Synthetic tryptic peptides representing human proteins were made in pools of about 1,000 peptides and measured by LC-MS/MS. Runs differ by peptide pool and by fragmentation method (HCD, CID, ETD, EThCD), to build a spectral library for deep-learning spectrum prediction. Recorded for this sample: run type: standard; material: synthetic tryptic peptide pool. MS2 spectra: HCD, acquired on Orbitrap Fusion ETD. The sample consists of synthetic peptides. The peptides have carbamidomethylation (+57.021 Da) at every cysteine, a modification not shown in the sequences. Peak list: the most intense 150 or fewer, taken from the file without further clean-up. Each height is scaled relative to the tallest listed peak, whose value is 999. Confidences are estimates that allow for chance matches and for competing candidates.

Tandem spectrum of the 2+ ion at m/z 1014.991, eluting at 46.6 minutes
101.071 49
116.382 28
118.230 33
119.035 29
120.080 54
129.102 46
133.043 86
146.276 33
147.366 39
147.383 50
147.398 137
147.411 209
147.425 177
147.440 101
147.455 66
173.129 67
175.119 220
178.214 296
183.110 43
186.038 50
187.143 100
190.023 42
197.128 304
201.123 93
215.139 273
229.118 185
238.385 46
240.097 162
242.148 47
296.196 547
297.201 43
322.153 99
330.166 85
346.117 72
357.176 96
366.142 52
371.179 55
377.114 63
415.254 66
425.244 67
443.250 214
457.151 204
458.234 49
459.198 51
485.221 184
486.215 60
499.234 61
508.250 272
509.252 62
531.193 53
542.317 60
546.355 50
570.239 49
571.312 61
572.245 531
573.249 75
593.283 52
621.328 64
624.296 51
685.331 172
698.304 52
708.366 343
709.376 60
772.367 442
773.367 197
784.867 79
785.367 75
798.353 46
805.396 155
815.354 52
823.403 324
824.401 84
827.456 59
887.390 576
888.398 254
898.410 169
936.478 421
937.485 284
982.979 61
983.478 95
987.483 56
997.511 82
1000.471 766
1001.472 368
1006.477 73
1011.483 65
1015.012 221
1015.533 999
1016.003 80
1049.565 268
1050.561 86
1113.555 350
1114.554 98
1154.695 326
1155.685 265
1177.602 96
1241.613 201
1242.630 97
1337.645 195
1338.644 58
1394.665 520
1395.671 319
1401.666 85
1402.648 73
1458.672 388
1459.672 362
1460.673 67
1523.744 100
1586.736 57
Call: LTVEQGCQILDSLSYM[+15.9949]R
Assignment confidence: 0.99
Close rivals: nothing close
PTMs: oxidation on M16 | Calculated mass: 2027.9656 Da | Share of listed intensity explained: 71% | Backbone bonds with an ion: 14 of 16 | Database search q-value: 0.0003 | Measured neutral mass: 2027.967 Da
Peaks accounted for: 101.07 (imm Q), 133.04 (imm C(cam)), 173.13 (int TV-CO), 175.12 (y1), 183.11 (int TV-H2O), 187.14 (a2), 197.13 (b2-H2O), 201.12 (int TV), 215.14 (b2), 229.12 (int VE), 242.15 (int QI), 296.20 (b3-H2O), 297.20 (b3-H2O isotope), 322.15 (y2), 330.17 (int TVE), 346.12 (int QGC), 357.18 (int VEQ), 415.25 (a4), 425.24 (b4-H2O), 443.25 (b4), 459.20 (int GCQI), 485.22 (y3), 508.25 (y4-CH4SO), 509.25 (y4-CH4SO isotope), 571.31 (b5), 572.25 (y4), 573.25 (y4 isotope), 621.33 (y10++), 685.33 (y5), 708.37 (y6-CH4SO), 709.38 (y6-CH4SO isotope), 772.37 (y6), 773.37 (y6 isotope), 784.87 (y13-H2O++), 785.37 (y13-H2O++ isotope), 823.40 (y7-CH4SO), 824.40 (y7-CH4SO isotope), 887.39 (y7), 888.40 (y7 isotope), 898.41 (b8-H2O), 936.48 (y8-CH4SO), 937.49 (y8-CH4SO isotope), 982.98 (prec-CH4SO++), 983.48 (prec-CH4SO++ isotope), 1000.47 (y8), 1001.47 (y8 isotope), 1006.48 (prec-NH3++), 1011.48 (b9-H2O), 1049.57 (y9-CH4SO), 1050.56 (y9-CH4SO isotope), 1113.56 (y9), 1114.55 (y9 isotope), 1241.61 (y10), 1242.63 (y10 isotope), 1337.65 (y11-CH4SO), 1338.64 (y11-CH4SO isotope), 1394.67 (y12-CH4SO), 1395.67 (y12-CH4SO isotope), 1401.67 (y11), 1402.65 (y11 isotope), 1458.67 (y12), 1459.67 (y12 isotope), 1460.67 (y12 2nd isotope), 1586.74 (y13)